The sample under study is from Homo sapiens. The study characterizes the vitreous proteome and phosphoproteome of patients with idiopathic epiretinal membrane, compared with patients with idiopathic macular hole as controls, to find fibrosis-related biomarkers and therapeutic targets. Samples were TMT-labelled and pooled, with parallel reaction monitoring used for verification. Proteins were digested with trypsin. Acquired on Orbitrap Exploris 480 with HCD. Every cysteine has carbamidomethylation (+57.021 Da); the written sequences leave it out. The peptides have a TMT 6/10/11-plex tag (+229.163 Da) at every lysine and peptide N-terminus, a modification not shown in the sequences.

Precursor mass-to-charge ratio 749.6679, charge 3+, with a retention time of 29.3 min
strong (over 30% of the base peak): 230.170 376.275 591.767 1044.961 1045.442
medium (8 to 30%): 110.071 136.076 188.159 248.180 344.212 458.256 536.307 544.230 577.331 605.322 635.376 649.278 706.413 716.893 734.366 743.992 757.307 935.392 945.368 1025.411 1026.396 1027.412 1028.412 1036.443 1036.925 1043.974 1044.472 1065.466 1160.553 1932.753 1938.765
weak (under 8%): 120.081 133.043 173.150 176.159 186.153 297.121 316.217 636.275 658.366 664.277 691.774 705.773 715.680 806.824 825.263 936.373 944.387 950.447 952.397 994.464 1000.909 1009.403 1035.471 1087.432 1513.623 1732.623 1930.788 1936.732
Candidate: NNFESEDYCMAVCK, carrying a sodium ion in place of a proton (+21.982 Da) at an undetermined site
Confidence in the match: strong
Also possible: n/a
Protein match: Amyloid beta precursor like protein 2 (APLP2, Q06481) | Protein's organism: Homo sapiens | Precursor neutral mass: 2245.982 Da
Peak labels:
y1 +K 376.275
y2 +C 536.307
y3 +V 635.376
y4 +A 706.413
y7 +YCM 1160.553
y8 2+ +D(+21.98) 649.278
y10 +SE 1513.623
y10 2+ 757.307
y13 2+ +NFE 952.397
b1 +N 344.212
b2 +N 458.256
b3 +F 605.322
b4 +E 734.366
b6 +SE 950.447
b7 +D(+21.98) 1087.432
a1 316.217
a3 577.331
precursor-NH3 3+ 743.992
imm F 120.081
imm C(cam) 133.043
imm Y 136.076
tag ion 230.170